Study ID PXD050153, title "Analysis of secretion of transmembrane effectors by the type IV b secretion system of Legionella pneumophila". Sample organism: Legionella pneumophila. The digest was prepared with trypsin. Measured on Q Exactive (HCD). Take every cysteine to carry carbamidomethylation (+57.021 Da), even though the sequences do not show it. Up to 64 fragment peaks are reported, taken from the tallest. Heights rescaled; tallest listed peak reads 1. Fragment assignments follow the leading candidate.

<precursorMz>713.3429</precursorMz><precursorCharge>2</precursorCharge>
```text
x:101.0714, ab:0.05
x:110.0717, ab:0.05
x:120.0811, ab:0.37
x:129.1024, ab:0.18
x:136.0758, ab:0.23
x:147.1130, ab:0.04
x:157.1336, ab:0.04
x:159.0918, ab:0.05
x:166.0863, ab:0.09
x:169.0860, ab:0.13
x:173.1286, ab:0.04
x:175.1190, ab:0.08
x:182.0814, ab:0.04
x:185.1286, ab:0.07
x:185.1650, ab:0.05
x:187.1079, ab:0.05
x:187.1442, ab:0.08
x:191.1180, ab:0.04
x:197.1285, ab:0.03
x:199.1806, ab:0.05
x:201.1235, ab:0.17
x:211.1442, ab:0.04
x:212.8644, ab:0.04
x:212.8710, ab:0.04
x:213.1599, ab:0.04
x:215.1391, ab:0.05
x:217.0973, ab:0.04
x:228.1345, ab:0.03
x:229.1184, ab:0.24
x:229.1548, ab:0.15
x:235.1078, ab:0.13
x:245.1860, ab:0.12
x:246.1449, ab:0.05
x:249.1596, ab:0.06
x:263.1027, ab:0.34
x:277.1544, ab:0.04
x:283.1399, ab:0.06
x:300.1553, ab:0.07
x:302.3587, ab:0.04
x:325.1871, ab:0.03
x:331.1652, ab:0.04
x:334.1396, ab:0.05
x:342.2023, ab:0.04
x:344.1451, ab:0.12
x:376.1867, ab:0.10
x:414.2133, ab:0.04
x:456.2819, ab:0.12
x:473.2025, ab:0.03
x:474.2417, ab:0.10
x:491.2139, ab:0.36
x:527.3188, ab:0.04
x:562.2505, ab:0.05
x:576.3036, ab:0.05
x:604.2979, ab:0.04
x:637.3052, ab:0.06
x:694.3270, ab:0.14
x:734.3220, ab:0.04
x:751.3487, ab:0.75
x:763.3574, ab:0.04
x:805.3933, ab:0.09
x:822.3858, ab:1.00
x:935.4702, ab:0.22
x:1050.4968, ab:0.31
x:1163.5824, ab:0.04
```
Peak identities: Imm-Q = 101.0714, Imm-F = 120.0811, Imm-Y = 136.0758, int IA-CO = 157.1336, y1 = 175.1190, int IA = 185.1286, int DI-CO = 201.1235, int DI = 229.1184, a2 = 235.1078, b2 = 263.1027, int DIA = 300.1553, int IDI = 342.2023, int DID = 344.1451, b3 = 376.1867, b4-H2O = 473.2025, y4 = 474.2417, b4 = 491.2139, a5 = 576.3036, b5 = 604.2979, y5 = 637.3052, y6 = 694.3270, y7-NH3 = 734.3220, y7 = 751.3487, y8 = 822.3858, y9 = 935.4702, y10 = 1050.4968, y11 = 1163.5824
Sequence: FDIDIAGGYGQNR, very strong, 99%
Molecular formula: C62H92N18O21 | Calculated mass: 1424.6684 Da | Explained intensity: 70%